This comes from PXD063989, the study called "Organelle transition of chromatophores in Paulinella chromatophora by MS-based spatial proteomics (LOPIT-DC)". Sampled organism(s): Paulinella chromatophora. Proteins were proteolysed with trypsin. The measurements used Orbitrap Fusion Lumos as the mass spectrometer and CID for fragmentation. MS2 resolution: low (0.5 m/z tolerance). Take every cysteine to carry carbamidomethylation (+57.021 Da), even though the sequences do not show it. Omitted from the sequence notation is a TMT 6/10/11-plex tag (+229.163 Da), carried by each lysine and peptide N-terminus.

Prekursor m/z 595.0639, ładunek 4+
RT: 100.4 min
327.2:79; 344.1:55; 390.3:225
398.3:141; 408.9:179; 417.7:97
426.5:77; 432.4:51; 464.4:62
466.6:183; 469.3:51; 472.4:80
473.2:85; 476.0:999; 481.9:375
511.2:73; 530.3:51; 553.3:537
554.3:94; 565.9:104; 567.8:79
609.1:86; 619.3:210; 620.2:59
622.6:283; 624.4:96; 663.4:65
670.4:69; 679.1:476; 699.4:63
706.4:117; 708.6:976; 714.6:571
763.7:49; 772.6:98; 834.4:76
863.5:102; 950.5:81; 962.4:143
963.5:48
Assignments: y3 +TNR 390.3 | y4 +Y 553.3 | y5 +A 624.4 | y9 950.5 | y9^2 476.0 | y10^2 +A 511.2 | y11^2 +I 567.8 | y14^2 +PAL 708.6 | y15^2 +Q 772.6 | b2 +EL 472.4 | b3 +F 619.3 | b4 +S 706.4 | b5 +Q 834.4 | b6 +Q 962.4 | b6^2 481.9 | b8^2 +PA 565.9 | b9^2 +L 622.6 | b10^2 +I 679.1 | b11^2 +A 714.6 | y14-H2O^2 699.4 | y4 13C 554.3 | b3 13C 620.2 | b6 13C 963.5
Peptide call: ELFSQQPALIAPGGN[Deamidated]AYTNR
Chance of being right: 0.80
Alternatives: none